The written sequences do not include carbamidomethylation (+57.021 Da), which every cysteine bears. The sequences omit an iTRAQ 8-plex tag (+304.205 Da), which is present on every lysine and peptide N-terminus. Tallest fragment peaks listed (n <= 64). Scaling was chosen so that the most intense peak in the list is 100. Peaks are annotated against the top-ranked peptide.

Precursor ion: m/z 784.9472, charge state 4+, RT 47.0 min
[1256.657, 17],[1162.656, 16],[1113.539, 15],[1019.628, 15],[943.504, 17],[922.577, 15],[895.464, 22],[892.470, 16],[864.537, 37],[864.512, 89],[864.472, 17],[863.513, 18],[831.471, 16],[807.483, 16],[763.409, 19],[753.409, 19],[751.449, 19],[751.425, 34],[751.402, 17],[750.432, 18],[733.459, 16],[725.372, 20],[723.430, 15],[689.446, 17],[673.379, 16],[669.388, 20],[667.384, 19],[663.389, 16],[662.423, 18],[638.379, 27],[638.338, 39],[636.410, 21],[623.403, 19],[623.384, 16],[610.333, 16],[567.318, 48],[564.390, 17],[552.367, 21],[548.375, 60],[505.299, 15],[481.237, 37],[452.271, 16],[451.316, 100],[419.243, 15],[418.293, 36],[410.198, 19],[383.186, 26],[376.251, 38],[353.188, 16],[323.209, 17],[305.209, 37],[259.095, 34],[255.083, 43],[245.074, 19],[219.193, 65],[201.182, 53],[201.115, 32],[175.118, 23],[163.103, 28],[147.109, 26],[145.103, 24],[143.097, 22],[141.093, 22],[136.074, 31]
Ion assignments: 305.209 is tag ion | 451.316 is y1 | 481.237 is internal PPGTGA | 552.367 is y2 | 567.318 is b2 | 623.403 is y3 | 638.338 is b3 | 723.430 is a4 | 751.425 is b4 | 831.471 is y14-18^2 | 864.512 is b5 | 922.577 is y6 | 1019.628 is y7
Call: FDAILPPGTGAIMAVGSSQPTVVATK, probability 90%
Intensity explained: 29%; Bond coverage: 9 of 25; Precursor neutral mass: 3135.760 Da; Stretches of unproven order: F1-D2, P6-Q19, T21-V23

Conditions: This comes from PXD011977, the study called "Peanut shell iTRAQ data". The sample was obtained from Arachis hypogaea. Experimental condition: run type: fraction series; material: shell; extract: high-pH reversed-phase peptide fraction; itraq channels: mixed treatment conditions. Cleavage enzyme: trypsin. Instrument used: TripleTOF 5600.